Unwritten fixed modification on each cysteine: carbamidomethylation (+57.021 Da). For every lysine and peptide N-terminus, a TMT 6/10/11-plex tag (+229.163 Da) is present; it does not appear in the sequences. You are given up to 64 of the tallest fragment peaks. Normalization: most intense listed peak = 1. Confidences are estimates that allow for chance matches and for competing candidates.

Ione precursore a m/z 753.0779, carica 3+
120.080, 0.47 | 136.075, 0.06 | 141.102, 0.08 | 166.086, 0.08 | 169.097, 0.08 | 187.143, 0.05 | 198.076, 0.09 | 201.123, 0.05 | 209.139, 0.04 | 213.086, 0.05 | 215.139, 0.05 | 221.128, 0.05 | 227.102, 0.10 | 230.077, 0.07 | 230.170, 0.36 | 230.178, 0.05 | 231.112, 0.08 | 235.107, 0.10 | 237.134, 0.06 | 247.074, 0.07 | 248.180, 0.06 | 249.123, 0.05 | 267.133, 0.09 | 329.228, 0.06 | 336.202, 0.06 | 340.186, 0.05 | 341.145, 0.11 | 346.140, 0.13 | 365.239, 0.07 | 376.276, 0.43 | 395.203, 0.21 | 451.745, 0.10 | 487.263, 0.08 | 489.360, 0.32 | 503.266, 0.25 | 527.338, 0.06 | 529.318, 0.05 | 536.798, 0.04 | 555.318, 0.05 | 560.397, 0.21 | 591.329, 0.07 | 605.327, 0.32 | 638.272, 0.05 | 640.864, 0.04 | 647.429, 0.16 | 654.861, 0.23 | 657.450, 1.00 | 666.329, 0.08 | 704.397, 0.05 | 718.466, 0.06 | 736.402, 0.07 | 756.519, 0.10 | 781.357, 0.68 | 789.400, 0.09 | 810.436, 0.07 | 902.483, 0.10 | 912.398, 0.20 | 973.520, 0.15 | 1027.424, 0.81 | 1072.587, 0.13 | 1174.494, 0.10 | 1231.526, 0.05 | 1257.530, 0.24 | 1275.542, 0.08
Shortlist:
1. GTDYDMDFTLLVPALK - high
Formula: C98[13C]8H167N19[15N]2O30S
Precursor error: +0.1 ppm
Intensity explained: 63%
Bond coverage: 12 of 15
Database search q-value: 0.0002
Taxon: Rattus norvegicus
Neutral mass: 2256.212 Da
Residues whose order the peaks leave open: G1-D3
Annotation:
ion	m/z
y4	657.450
b7	1027.424
b5	781.357
Imm-F	120.080
y1	376.276
cleaved tag	230.170
y2	489.360
b3	503.266
b9-H2O	1257.530
y3	560.397
b6	912.398
y5	756.519
b8	1174.494
PA internal	169.097
b9	1275.542
FT-H2O internal	231.112
b4	666.329
PA-CO internal	141.102
DM internal	247.074
Imm-Y	136.075
y4²⁺	329.228
FT internal	249.123
TL-CO internal	187.143
FT-CO internal	221.128
TL internal	215.139

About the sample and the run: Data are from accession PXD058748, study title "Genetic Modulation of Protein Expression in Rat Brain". The sample was obtained from Rattus norvegicus. Experimental condition: material: whole brain. The digest was prepared with trypsin. The fragmentation method was HCD, and the measurements were made on Orbitrap Fusion.